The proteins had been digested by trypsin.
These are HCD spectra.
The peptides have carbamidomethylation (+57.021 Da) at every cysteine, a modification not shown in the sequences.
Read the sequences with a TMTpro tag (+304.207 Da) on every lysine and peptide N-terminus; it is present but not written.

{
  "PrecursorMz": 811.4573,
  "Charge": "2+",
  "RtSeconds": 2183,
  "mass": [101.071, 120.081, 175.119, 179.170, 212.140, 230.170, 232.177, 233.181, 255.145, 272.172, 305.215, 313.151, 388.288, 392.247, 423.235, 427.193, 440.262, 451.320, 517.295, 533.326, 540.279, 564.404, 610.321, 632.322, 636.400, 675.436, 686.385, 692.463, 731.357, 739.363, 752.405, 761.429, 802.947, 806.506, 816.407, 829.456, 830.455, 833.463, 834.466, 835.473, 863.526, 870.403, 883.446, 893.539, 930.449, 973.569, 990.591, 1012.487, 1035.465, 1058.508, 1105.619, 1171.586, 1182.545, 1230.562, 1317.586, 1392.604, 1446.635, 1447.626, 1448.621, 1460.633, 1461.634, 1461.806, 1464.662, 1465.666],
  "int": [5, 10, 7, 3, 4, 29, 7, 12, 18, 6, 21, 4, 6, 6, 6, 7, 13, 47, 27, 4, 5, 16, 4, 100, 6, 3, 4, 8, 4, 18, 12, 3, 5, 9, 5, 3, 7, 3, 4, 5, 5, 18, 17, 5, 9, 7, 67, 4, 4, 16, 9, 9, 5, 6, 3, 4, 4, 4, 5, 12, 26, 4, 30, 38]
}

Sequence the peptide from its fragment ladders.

The 2+ precursor ion, m/z 811.4573, has neutral mass 1620.900 Da.

The y ions, taken from the C-terminus, build up from water plus a proton (19.018):
y1 451.320: +432.302 = K(+304.21)
y2 564.404: +113.084 = L/I
y3 692.463: +128.059 = Q
y4 806.506: +114.043 = N
y5 893.539: +87.033 = S
y6 990.591: +97.052 = P
y7 1105.619: +115.028 = D
Gap between the last y ion and the whole peptide (MH+): 516.29 = a gap that may be D + P, after taking off the terminal +304.21 (this step gives no order)

b ions, from the N-terminus, starting at a proton (1.007):
b2 517.295: +516.288 = a gap that may be D + P, after taking off the terminal +304.21 (this step gives no order)
b3 632.322: +115.027 = D
b5 816.407: +184.085 = a gap that may be P + S (this step gives no order)
b6 930.449: +114.042 = N
b7 1058.508: +128.059 = Q
b8 1171.586: +113.078 = L/I
Subtracting water and the last b ion from MH+: 432.31 = K(+304.21)

So far the sequence reads (516.288 Da)DPSNQLK, with masses in place of the unread parts. Leu and Ile weigh the same, so both are written L.

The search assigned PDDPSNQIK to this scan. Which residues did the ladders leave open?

516.288 Da is [TMTpro]-PD, whose residues add up to 516.287.
Calculated mass 1620.897 Da; observed 1620.900 Da.

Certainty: firm
Peaks accounted for: 451.320 = y1 | 564.404 = y2 | 692.463 = y3 | 806.506 = y4 | 893.539 = y5 | 990.591 = y6 | 1105.619 = y7 | 517.295 = b2 | 632.322 = b3 | 816.407 = b5 | 930.449 = b6 | 1058.508 = b7 | 1171.586 = b8 | 675.436 = y3-NH3 | 973.569 = y6-NH3 | 802.947 = p-NH3++ | 427.193 = internal-PSNQ | 540.279 = internal-PSNQI | 101.071 = immonium Q | 305.215 = intact tag